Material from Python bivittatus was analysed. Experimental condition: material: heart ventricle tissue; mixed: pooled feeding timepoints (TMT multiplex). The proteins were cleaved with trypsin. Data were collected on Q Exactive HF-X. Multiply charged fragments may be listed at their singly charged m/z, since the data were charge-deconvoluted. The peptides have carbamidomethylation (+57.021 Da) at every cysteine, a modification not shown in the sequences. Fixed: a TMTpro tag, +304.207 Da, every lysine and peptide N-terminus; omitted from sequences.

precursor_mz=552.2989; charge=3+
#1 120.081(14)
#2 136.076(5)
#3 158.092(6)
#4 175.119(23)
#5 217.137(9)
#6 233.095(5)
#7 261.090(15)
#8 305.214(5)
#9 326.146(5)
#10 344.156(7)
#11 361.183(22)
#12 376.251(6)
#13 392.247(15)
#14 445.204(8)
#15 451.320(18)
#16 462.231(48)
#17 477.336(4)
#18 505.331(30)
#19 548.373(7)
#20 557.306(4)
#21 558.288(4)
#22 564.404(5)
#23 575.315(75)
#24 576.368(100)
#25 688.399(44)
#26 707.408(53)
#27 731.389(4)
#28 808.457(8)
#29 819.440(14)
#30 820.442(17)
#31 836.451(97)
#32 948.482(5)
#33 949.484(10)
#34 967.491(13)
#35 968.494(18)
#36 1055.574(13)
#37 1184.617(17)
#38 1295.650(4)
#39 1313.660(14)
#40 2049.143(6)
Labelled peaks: 175.119 [y1 +R], 361.183 [y3 +GE], 462.231 [y4 +T], 575.315 [y5 +L], 688.399 [y6 +I], 819.440 [y7 +M], 948.482 [y8 +E], 392.247 [b1 +S], 505.331 [b2 +L], 576.368 [b3 +A], 707.408 [b4 +M], 836.451 [b5 +E], 967.491 [b6 +M], 158.092 [y1-NH3], 344.156 [y3-NH3], 445.204 [y4-NH3], 557.306 [y5-H2O], 558.288 [y5-NH3], 949.484 [b6-H2O], 477.336 [a2], 548.373 [a3], 808.457 [a5], 233.095 [internal ME-CO], 261.090 [internal ME], 305.214 [whole tag]
Proposed peptide: SLAMEMILTGER
Conf.: firm, 99%
Runners-up: none
Formula: C64[13C]7H124N16[15N]2O22S2
Theoretical neutral mass: 1653.8755 Da
Precursor mass error: -0.4 ppm
Intensity explained: 80%
Bond coverage: 10 of 11
Species: Python bivittatus